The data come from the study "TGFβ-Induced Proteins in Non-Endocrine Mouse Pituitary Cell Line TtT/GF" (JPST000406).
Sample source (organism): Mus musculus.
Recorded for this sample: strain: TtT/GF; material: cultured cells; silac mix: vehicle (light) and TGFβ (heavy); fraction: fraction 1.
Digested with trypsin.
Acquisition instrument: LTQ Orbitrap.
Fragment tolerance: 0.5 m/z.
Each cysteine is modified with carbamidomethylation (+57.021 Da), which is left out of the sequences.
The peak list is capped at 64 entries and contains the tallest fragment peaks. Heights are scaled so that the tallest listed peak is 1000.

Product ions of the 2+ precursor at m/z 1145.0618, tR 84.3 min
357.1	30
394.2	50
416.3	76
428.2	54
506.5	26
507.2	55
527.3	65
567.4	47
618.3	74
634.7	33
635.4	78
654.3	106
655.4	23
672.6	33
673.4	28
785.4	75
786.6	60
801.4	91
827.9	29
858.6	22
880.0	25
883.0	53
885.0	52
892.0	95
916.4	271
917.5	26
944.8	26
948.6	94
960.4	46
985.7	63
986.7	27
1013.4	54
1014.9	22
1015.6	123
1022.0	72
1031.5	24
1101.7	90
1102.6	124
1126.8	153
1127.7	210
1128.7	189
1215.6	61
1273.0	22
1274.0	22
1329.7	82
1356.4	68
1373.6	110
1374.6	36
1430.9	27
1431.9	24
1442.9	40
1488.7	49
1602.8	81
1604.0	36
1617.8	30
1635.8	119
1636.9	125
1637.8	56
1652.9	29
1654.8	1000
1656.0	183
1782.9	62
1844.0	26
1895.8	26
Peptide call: DMFLQPDLNSLVDFSTANQK[+6.0201] (high)
Mods: a heavy SILAC label on K20 | Molecular formula: C94[13C]6H155N25O34S | Monoisotopic mass: 2288.1090 Da | Backbone bonds with an ion: 12 of 19 | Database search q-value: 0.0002 | Protein: Myb-binding protein 1A (Mybbp1a, Q7TPV4) | Observed mass: 2288.109 Da | Residues whose order the peaks leave open: D1-M2, P6-D7, S10-L11, T16-K20
Peak assignments: 394.2: b3 | 507.2: b4 | 567.4: y5 | 618.3: b5-NH3 | 635.4: b5 | 654.3: y6 | 655.4: y6 isotope | 801.4: y7 | 827.9: y15++ | 892.0: y16++ | 916.4: y8 | 917.5: y8 isotope | 948.6: y17++ | 960.4: b8 | 1015.6: y9 | 1022.0: y18++ | 1215.6: y11 | 1329.7: y12 | 1373.6: b12 | 1374.6: b12 isotope | 1442.9: y13 | 1488.7: b13 | 1617.8: b14-H2O | 1635.8: b14 | 1636.9: b14 isotope | 1654.8: y15 | 1656.0: y15 isotope | 1782.9: y16 | 1895.8: y17